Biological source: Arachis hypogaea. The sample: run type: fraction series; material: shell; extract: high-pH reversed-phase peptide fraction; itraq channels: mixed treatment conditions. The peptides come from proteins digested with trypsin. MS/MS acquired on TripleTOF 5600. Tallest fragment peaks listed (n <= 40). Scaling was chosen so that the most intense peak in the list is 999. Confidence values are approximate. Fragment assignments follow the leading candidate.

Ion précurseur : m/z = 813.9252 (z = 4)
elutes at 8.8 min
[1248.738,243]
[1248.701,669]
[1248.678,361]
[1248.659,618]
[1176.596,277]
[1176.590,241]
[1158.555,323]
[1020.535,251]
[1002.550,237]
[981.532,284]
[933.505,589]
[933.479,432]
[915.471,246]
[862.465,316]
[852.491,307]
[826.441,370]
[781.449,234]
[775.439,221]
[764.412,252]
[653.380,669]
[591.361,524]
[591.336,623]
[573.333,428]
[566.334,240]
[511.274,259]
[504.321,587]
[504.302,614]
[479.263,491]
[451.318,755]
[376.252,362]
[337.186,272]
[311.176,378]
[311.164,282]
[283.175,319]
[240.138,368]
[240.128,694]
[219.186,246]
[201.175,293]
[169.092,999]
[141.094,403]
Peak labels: 451.318 (y1), 653.380 (y3), 591.336 (b3), 504.302 (b2), 933.505 (b7), 479.263 (int. PAPAAA), 573.333 (b3-H2O), 311.176 (int. APAA), 240.138 (int. APA), 376.252 (b1), 1248.678 (y9), 862.465 (b6), 852.491 (y5), 981.532 (y6), 764.412 (y4-NH3), 1020.535 (b8), 915.471 (b7-H2O), 1176.590 (b10-H2O), 566.334 (y2), 781.449 (y4), 775.439 (b5)
Match: [+304.2054]-AQSPSSASSSASSSPAPAAAPAVEAQSDK[+304.2054]
Estimated probability: 0.90
Precursor error: +10.7 ppm
Intensity explained: 51%
Backbone bonds with an ion: 14 of 28
Source protein: Dihydrolipoamide acetyltransferase component of pyruvate dehydrogenase complex (Ahy_A09g041529, A0A445BD08)
Protein positions: 130-158
Protein's organism: Arachis hypogaea
Measured neutral mass: 3251.672 Da